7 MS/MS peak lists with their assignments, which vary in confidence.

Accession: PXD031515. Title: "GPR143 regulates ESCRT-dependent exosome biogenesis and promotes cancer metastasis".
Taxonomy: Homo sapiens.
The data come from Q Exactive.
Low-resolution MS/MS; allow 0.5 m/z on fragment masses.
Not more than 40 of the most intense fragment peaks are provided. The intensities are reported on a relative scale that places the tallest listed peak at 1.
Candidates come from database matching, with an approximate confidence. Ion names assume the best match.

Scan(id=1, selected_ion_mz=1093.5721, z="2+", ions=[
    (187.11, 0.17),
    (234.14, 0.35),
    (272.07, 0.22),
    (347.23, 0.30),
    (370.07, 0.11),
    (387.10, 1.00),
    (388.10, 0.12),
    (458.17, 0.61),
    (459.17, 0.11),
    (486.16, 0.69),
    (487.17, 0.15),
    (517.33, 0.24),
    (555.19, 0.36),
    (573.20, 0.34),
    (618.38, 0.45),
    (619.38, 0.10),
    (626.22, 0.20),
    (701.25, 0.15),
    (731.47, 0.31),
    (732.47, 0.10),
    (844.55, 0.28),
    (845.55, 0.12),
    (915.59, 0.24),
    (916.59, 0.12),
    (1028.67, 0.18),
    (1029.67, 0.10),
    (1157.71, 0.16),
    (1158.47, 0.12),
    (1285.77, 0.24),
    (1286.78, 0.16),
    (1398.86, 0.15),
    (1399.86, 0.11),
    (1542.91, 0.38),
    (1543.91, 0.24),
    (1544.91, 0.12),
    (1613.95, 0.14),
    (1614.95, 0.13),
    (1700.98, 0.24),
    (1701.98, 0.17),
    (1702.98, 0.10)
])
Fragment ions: -
Assignment: none found

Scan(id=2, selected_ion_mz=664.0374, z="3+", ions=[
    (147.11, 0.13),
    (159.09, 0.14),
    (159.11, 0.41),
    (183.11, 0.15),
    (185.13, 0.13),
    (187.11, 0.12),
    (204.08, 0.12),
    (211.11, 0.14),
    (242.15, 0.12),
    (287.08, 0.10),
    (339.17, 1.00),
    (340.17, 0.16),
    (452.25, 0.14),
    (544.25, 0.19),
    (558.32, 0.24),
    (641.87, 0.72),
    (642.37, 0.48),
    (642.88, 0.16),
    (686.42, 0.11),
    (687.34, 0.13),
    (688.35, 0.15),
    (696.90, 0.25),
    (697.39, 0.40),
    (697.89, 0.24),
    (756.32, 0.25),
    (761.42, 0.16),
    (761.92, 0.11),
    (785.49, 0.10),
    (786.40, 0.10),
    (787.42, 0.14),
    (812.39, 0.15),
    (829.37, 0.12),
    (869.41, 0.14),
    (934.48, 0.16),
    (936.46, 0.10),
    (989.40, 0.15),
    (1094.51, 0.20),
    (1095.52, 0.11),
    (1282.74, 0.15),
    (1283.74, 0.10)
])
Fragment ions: -
Assignment: not identified

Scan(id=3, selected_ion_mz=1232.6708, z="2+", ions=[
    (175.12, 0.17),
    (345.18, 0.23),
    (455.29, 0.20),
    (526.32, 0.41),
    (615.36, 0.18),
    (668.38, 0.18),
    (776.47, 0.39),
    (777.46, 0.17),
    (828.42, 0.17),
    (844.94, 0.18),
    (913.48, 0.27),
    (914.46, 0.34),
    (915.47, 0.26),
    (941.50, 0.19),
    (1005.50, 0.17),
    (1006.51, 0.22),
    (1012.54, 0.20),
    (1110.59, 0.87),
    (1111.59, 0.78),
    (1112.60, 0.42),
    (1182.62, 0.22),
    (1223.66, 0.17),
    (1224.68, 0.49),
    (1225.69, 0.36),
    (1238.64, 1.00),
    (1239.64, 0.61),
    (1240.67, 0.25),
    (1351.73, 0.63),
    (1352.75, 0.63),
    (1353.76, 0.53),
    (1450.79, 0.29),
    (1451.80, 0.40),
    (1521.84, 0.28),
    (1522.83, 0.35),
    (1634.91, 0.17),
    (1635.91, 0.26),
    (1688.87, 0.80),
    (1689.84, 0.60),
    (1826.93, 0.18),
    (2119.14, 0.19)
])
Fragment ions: -
Assignment: not identified

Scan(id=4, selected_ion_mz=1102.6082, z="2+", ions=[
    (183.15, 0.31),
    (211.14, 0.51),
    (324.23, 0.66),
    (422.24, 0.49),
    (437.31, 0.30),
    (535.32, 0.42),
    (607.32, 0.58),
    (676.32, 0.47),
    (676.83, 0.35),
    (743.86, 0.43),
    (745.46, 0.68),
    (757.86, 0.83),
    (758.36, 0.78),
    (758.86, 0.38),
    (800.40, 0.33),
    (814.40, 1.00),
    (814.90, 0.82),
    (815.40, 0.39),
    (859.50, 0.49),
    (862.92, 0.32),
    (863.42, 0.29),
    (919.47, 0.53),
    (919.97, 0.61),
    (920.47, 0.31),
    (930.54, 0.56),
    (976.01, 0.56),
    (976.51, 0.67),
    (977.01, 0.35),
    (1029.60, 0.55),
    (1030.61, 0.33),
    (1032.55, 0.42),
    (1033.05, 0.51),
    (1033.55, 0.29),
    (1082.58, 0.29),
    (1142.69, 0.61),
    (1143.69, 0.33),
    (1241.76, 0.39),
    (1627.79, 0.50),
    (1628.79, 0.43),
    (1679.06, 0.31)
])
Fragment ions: -
Assignment: not identified

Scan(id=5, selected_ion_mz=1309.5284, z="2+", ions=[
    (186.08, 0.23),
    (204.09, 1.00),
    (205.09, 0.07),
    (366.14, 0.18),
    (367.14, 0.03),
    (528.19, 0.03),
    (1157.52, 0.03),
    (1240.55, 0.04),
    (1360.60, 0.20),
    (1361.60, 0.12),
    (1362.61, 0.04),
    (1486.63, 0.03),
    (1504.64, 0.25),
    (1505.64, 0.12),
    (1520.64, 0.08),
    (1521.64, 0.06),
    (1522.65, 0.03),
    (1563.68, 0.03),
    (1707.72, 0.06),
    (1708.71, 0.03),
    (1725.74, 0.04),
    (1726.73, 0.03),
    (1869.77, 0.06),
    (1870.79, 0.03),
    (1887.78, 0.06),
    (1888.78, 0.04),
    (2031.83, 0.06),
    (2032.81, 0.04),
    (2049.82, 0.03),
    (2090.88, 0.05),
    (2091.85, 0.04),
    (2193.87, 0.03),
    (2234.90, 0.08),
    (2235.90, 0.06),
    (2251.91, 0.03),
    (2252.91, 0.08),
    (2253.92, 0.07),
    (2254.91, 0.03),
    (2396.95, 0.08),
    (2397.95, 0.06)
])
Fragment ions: -
Assignment: unidentified

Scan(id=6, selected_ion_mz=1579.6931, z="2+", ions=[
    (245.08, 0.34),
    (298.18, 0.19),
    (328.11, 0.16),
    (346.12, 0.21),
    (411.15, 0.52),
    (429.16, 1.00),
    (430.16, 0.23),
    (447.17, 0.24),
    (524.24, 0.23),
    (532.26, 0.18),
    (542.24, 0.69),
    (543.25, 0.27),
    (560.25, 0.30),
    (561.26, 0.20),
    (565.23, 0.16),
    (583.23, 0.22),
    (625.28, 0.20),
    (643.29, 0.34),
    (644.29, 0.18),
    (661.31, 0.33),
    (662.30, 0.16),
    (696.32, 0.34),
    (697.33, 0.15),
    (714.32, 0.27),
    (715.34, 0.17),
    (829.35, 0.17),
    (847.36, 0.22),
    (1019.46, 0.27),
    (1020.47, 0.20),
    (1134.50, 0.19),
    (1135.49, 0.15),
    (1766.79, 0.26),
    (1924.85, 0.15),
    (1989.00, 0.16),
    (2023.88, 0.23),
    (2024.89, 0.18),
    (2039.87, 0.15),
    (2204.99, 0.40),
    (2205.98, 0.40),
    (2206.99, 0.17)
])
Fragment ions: -
Assignment: no peptide assigned

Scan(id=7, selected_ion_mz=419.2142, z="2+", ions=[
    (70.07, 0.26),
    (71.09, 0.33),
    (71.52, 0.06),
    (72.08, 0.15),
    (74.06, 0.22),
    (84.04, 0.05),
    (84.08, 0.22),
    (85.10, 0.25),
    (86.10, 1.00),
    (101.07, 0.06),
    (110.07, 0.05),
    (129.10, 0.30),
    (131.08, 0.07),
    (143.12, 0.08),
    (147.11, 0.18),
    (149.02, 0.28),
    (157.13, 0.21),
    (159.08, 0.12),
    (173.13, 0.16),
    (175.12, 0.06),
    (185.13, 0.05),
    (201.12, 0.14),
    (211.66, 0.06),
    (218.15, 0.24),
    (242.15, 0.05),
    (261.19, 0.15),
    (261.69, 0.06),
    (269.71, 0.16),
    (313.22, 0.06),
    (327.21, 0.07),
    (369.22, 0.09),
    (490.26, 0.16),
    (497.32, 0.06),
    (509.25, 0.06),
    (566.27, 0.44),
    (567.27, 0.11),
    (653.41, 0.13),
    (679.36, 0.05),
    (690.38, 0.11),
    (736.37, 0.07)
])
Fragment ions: y1 +K at 147.11, y4 +M(ox)KS at 509.25, y5 +G at 566.27, y6 +L at 679.36, b6 at 690.38, y1-H2O at 129.10, imm(L/I) at 86.10, y5 iso1 at 567.27
Assignment: (ac)-DLGM(ox)KSK isolated at M+1
Conf.: 80%
Could also be: GDVGAPGHK (prob. 10%)
The evidence is split between these peptides.